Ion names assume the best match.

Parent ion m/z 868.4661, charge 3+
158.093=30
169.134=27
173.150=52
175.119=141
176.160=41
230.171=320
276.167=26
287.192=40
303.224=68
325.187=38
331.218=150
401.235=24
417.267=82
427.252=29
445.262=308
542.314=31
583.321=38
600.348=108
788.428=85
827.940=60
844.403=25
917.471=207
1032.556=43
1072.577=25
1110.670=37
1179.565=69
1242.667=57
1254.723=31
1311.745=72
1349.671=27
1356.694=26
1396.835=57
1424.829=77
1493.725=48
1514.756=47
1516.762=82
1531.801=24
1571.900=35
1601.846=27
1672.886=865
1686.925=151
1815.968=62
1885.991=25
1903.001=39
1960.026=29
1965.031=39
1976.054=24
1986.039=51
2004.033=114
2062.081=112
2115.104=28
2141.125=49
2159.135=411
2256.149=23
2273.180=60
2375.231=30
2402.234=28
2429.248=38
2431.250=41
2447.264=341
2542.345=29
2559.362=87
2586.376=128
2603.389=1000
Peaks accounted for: {"y1+": 175.119, "y2+": 276.167, "y5+": 600.348, "y7+": 788.428, "y8+": 917.471, "y10+": 1179.565, "y12+": 1349.671, "y14+": 1493.725, "y17+": 1965.031, "y18+": 2062.081, "y19+": 2159.135, "y20+": 2273.180, "b1+": 331.218, "b2+": 445.262, "b3+": 542.314, "b7+": 1110.670, "b9+": 1254.723, "b10+": 1311.745, "b11+": 1424.829, "b12+": 1571.900, "b13+": 1686.925, "b14+": 1815.968, "b15+": 1903.001, "b16+": 2004.033, "y1-NH3+": 158.093, "y5-NH3+": 583.321, "y19-H2O+": 2141.125, "y20-NH3+": 2256.149, "b2-H2O+": 427.252, "b16-H2O+": 1986.039, "a1+": 303.224, "a2+": 417.267, "a11+": 1396.835, "a16+": 1976.054, "prec+": 2603.389, "int PVQ": 325.187, "cleaved tag": 230.171}
Best candidate: [TMT6plex]-TNPPGGK[TMT6plex]GSGIFDESTPVQTR (confidence 0.99)
PTMs: a TMT 6/10/11-plex tag on the N-terminus and a TMT 6/10/11-plex tag on K7
Chemical formula: C107[13C]8H185N29[15N]2O37
Monoisotopic mass: 2602.3757 Da
Precursor error: +0.3 ppm
Matched intensity: 65%
Backbone bonds with an ion: 15 of 20
Organism: Homo sapiens

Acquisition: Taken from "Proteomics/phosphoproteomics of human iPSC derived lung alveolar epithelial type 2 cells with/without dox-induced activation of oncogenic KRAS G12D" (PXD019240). The specimen is from Homo sapiens. Recorded for this sample: strain: iPSC line with NKX2-1 GFP and SFTPC tdTomato reporters; material: iPSC-derived alveolar epithelial type 2 cells; genotype: doxycycline-inducible KRAS G12D in AAVS1; extract: whole proteome; tmt mix: doxycycline vs vehicle. Digestion enzyme: trypsin. The peptides were measured on Q Exactive HF-X. The software merged each recognised isotope cluster into one peak at charge 1.